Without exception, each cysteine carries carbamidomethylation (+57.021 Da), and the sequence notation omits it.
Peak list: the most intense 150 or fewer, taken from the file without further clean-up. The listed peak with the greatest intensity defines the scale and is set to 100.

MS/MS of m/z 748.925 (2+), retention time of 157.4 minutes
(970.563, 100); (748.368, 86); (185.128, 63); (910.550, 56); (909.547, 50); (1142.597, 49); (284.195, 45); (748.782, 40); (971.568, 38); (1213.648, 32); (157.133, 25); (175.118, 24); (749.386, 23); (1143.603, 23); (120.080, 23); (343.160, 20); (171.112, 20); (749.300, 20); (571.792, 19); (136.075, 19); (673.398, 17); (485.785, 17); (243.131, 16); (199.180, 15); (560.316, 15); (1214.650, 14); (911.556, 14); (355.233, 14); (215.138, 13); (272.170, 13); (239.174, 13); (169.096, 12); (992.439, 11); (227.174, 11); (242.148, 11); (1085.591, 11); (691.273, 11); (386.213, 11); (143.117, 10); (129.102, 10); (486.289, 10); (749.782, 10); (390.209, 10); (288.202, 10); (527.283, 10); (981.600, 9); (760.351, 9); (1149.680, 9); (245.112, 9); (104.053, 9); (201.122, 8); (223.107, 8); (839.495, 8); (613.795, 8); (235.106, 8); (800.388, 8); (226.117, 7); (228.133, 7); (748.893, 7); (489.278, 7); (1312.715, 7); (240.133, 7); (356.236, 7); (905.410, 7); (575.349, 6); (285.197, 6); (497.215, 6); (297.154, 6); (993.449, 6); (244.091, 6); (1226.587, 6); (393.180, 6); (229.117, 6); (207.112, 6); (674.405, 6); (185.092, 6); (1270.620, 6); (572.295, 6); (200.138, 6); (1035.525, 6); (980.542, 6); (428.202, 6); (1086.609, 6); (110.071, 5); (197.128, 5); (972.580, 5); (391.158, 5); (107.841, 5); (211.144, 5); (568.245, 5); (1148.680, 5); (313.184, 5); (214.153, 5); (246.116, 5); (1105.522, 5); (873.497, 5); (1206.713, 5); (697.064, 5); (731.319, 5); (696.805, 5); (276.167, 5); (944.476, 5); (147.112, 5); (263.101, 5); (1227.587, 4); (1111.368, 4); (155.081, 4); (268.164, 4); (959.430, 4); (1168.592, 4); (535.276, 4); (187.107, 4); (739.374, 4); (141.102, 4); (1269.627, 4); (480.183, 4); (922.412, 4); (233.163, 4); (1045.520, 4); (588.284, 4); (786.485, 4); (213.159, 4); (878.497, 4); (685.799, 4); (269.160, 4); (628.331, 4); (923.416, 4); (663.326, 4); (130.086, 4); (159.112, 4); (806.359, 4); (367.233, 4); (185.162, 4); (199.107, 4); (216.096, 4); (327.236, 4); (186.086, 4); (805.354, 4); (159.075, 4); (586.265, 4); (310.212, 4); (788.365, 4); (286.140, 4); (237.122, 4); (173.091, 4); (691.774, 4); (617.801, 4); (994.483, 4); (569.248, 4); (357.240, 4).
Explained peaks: y1 +R 175.118 | y2 +T 276.167 | y3 +N 390.209 | y4 +V 489.278 | y5 +A 560.316 | y6 +L 673.398 | y7 +I 786.485 | y9 +PS 970.563 | y9++ 485.785 | y10 +D 1085.591 | y12 +AG 1213.648 | b2 +AV 171.112 | b3 +I 284.195 | b4 +A 355.233 | b6 +GD 527.283 | a2 143.117 | a4 327.236 | int. IAG 242.148 | int. AGD 244.091 | b3 isotope 285.197 | b4 isotope 356.236 | y9++ isotope 486.289 | y6 isotope 674.405 | y9 isotope 971.568 | y9 2nd isotope 972.580 | y12 isotope 1214.650
ID: AVIAGDPSILAVNTR
Probability: 0.99
Modifications: none; Formula: C65H113N19O21; Calculated mass: 1495.8358 Da; Bonds covered: 12 of 14; Neutral mass: 1495.835 Da; Termini: one end was not made by the enzyme; Order not shown by the fragments: A1-V2, P7-S8

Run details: The protein sample was treated with trypsin for digestion. Run on Q Exactive, fragmented with HCD.